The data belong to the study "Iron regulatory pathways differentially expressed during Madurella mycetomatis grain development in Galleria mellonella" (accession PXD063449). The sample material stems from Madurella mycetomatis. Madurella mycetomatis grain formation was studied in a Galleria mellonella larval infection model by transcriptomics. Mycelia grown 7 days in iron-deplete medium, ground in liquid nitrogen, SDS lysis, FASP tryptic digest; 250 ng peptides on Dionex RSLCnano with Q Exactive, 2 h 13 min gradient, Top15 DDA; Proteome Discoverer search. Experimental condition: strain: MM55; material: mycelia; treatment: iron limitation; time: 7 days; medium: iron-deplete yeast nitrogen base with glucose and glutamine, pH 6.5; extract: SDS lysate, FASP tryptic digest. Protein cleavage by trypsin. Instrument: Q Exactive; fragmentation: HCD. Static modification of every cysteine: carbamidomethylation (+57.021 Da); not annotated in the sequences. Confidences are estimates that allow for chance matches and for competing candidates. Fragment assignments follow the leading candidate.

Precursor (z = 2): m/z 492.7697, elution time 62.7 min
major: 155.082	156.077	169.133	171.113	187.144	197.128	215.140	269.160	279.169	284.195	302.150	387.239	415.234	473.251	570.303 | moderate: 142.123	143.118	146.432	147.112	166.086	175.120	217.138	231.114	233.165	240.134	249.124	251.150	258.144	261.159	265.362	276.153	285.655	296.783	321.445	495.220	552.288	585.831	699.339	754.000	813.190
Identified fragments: a2+ 143.118, y1+ 156.077, b2+ 171.113, y2-H2O+ 251.150, y2+ 269.160, b3+ 284.195, y5++ 285.655, int(PGF) 302.150, a4+ 387.239, b4+ 415.234, y4+ 473.251, y5+ 570.303
Possible identities: {"IGIMPGFIH": "99%"}
Mods: none; Chemical formula: C47H73N11O10S; Theoretical neutral mass: 983.5263 Da; From protein: Succinate--CoA ligase [ADP-forming] subunit alpha, mitochondrial (MMYC01_204412, A0A175W4X3); Protein positions: 158-166; Precursor neutral mass: 983.525 Da; Residues whose order the peaks leave open: I1-G2, G6-F7